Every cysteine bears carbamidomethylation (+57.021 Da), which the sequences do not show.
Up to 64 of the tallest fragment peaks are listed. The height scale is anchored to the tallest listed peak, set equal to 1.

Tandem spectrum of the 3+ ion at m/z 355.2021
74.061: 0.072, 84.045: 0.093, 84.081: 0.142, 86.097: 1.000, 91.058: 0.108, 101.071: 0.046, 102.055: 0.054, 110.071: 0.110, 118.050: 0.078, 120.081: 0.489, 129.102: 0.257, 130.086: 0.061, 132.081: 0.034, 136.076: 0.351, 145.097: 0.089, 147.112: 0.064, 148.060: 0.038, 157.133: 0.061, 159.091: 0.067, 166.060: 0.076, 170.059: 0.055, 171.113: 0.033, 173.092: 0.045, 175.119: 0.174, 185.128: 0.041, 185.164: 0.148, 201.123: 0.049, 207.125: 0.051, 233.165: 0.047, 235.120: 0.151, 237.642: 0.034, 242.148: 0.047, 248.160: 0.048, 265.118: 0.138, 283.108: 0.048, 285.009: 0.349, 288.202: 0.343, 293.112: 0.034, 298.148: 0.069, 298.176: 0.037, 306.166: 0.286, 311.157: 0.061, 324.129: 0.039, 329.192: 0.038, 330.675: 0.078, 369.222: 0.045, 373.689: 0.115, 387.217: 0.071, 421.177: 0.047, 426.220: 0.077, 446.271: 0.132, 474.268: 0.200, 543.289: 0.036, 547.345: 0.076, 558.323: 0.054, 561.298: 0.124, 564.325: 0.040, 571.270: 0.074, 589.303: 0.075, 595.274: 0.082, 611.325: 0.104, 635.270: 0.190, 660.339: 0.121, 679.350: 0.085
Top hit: VITADGGFRK
Certainty: outside chance
Runners-up: none
Measured neutral mass: 1062.584 Da
What each peak is: 74.061 -> y1(2+), 84.081 -> Imm-K-17, 86.097 -> Imm-L/I, 120.081 -> Imm-F, 129.102 -> y1-18, 130.086 -> y1-17, 147.112 -> y1, 185.164 -> a2, 426.220 -> y8(2+), 564.325 -> y5, 679.350 -> y6

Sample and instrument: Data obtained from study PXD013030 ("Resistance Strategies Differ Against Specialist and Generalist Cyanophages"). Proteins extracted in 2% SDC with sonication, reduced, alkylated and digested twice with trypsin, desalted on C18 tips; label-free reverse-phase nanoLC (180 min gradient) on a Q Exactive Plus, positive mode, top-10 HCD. Digestion: trypsin. Note that fragmentation was by HCD.